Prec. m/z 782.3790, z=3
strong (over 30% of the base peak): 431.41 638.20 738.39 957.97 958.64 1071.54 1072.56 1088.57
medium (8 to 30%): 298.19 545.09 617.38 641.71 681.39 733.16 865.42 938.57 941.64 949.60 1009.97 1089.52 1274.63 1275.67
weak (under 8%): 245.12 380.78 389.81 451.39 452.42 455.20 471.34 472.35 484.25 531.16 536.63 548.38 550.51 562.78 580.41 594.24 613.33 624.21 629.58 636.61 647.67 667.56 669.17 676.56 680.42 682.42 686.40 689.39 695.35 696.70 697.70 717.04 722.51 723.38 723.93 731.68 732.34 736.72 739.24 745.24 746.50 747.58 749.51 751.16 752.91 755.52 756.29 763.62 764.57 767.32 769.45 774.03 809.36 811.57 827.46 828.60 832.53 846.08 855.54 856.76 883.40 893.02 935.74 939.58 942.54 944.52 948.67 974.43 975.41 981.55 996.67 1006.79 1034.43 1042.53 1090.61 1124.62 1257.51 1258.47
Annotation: y4 431.41, y5 617.38, y8 974.43, y9 1071.54, y10 1257.51, b2 580.41, b3 681.39, b5 941.64, b6 1088.57, b6^2 545.09, b7 1274.63, b7^2 638.20, b11^2 865.42, b12^2 957.97, y15-H2O^2 938.57, b3 isotope 682.42, b5 isotope 942.54, y8 isotope 975.41, y9 isotope 1072.56, b6 isotope 1089.52, y10 isotope 1258.47, b7 isotope 1275.67
Leading candidate: [TMTpro]-FQTPYFWPTQQWPAED - secure, 99%
Modifications: a TMTpro tag on the N-terminus | Elemental formula: C107[13C]7H150N22[15N]2O30 | Monoisotopic mass: 2344.1125 Da | Error: +1.1 ppm | Explained intensity: 50% | Backbone bonds with an ion: 8 of 15 | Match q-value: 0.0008 | Source protein: Regulator of G-protein signaling 9 (Rgs9, O54828) | Protein positions: 103-118 | Protein's organism: Mus musculus | Residues the ladder does not order: F1-Q2, P4-Y5, T9-Q11, P13-D16

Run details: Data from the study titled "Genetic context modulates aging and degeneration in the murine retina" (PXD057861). Sample origin: Mus musculus. The sample: material: retina; mixed conditions: nine mouse strains at 4, 12 and 18 months, both sexes, plus pooled carrier channel. The peptides come from proteins digested with trypsin. Instrument and fragmentation method: Orbitrap Eclipse, CID. MS2 resolution: low (0.5 m/z tolerance).